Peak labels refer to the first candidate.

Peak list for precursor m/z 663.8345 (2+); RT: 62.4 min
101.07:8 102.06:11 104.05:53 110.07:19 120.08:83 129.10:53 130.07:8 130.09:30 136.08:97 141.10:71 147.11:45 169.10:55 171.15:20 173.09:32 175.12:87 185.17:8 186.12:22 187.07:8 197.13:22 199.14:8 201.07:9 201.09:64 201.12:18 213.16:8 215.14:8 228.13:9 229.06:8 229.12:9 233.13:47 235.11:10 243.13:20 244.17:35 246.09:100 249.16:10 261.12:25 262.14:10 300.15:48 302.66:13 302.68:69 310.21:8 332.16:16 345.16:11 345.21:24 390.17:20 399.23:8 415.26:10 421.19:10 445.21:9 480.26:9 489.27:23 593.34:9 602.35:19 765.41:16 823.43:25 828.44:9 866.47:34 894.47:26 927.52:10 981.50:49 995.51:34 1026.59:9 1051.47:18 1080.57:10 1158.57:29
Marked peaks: y1 +K (147.11), y2 +D (262.14), y5 +GGL (489.27), y6 +L (602.35), y7 +Y (765.41), y8 +T (866.47), y9 +E (995.51), y10 +Y (1158.57), b2 +AP (169.10), b3 +Y (332.16), y1-18 (129.10), y1-17 (130.09), a2 (141.10), int(LGG) (228.13), int(PYE) (390.17), Imm-E (102.06), Imm-Y (136.08)
Potential peptides:
#1 APYETYLGGLDK (prob. 0.99)
PTMs: none
Elemental formula: C61H91N13O20
Calculated mass: 1325.6503 Da
Share of listed intensity explained: 34%
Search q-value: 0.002
Neutral mass: 1325.654 Da
Order not shown by the fragments: A1-P2, G8-L10

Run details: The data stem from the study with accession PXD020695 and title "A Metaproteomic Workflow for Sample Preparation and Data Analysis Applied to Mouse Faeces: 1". Faecal microbial cells extracted in phosphate/Tween buffer, SDS lysis with bead beating, acetone/methanol precipitation, LysC/trypsin digestion, C18 StageTips; EASY-nLC 1200 with 20 cm C18 column, 113 min gradient, Q Exactive HF top-12 DDA with HCD. Sample details: organism: mouse gut metagenome; material: faeces. Enzyme: trypsin. For these measurements the instrument was Q Exactive HF and fragmentation was done by HCD.